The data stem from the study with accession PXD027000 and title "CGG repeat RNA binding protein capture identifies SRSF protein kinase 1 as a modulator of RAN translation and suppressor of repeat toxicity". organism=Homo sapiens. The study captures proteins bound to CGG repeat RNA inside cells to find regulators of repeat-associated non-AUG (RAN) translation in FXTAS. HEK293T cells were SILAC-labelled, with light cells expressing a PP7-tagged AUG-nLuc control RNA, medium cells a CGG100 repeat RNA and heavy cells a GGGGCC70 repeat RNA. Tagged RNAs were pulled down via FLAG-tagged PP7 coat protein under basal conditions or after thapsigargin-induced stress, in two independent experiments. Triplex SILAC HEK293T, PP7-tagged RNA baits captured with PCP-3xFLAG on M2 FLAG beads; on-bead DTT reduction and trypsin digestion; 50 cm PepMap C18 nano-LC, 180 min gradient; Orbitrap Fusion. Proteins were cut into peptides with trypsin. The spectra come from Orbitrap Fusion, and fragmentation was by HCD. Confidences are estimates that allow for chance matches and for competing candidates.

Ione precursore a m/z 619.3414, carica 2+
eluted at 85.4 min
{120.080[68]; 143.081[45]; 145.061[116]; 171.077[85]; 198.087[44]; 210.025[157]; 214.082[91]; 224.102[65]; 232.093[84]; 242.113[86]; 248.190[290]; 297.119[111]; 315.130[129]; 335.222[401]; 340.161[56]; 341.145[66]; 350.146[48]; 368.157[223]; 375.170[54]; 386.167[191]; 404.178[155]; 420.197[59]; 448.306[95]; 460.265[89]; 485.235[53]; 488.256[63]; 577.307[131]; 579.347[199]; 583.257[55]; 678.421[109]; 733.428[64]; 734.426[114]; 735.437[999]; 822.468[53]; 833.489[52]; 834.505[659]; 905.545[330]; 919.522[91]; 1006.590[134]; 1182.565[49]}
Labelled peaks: 248.19: y2 +PK(+4); 335.22: y3 +S; 448.31: y4 +I; 579.35: y5 +M; 678.42: y6 +V; 735.44: y7 +G; 834.51: y8 +V; 905.55: y9 +A; 1006.59: y10 +T; 145.06: b2 +SG; 232.09: b3 +S; 404.18: b5 +TA; 214.08: b3-H2O; 315.13: b4-H2O; 386.17: b5-H2O; 485.24: b6-H2O
Candidate peptides:
1. SGSTAVGVMISPK(+4): 99%
Formula: C52H88[2H]4N14O18S | Species: Homo sapiens | Observed mass: 1236.668 Da | Order taken from the database: S1-G2, P12-K13